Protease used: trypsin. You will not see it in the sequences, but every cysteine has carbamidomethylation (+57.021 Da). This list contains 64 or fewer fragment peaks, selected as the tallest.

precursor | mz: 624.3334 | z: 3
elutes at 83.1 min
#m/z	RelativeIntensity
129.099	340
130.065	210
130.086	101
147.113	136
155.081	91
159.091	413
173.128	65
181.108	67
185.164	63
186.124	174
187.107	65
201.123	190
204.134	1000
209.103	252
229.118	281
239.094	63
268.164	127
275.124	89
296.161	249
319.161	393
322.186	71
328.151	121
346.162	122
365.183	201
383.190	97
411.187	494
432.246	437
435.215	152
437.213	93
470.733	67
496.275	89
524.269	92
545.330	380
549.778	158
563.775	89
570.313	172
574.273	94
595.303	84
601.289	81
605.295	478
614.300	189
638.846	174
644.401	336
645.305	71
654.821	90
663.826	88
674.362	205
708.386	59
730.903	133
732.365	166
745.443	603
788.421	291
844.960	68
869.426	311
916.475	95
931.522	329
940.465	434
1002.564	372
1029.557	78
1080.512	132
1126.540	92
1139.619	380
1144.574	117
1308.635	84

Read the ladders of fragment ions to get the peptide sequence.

Precursor m/z 624.3334, charge 3+, neutral mass 1869.978 Da.

Start at 19.018 (water plus a proton) and follow the y series from the C-terminus:
y1 147.113: +128.095 = K
y2 204.134: +57.021 = G
y3 319.161: +115.027 = D
y4 432.246: +113.085 = L/I
y5 545.330: +113.084 = L/I
y6 644.401: +99.071 = V
y7 745.443: +101.042 = T
y8 931.522: +186.079 = W
y9 1002.564: +71.042 = A
y10 1139.619: +137.055 = H
Last y ion to whole peptide (MH+): 731.37 = a gap (residues unknown)

Here is the b series, read from the N-terminus and starting from a proton (1.007):
b? 296.161: +295.154 = a gap (residues unknown)
b? 411.187: +115.026 = D
b? 524.269: +113.082 = L/I
b? 595.303: +71.034 = A
b? 732.365: +137.062 = H
b? 869.426: +137.061 = H
b? 940.465: +71.039 = A
b? 1126.540: +186.075 = W

Result: {295.154}DLAHHAWTVLLDGK, incomplete where a mass is shown. Each L may be isoleucine.

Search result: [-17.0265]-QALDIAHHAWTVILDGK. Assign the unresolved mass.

Gap 295.154 -> [-17.0265]-QAL (295.153)
Its calculated mass is 1869.974 Da, and the precursor gives 1869.978.

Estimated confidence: 99%
Ions assigned:
147.113  y1+ +K
204.134  y2+ +G
319.161  y3+ +D
432.246  y4+ +L
545.330  y5+ +I
644.401  y6+ +V
745.443  y7+ +T
931.522  y8+ +W
1002.564  y9+ +A
1139.619  y10+ +H
570.313  y10++
638.846  y11++ +H
674.362  y12++ +A
730.903  y13++ +I
788.421  y14++ +D
844.960  y15++ +L
296.161  b3+ +[-17.0265]-QAL
411.187  b4+ +D
524.269  b5+ +I
595.303  b6+ +A
732.365  b7+ +H
869.426  b8+ +H
435.215  b8++
940.465  b9+ +A
470.733  b9++
1126.540  b10+ +W
563.775  b10++
614.300  b11++ +T
663.826  b12++ +V
130.086  y1-NH3+
186.124  y2-H2O+
187.107  y2-NH3+
605.295  b11-H2O++
1308.635  b12-H2O+
654.821  b12-H2O++
155.081  a2+
268.164  a3+
383.190  a4+
496.275  a5+
173.128  internal TV-CO
181.108  internal AH-CO
201.123  internal TV
209.103  internal AH
229.118  internal LD
275.124  internal HH
322.186  internal IAH
346.162  internal AHH
437.213  internal DIAH
159.091  W immonium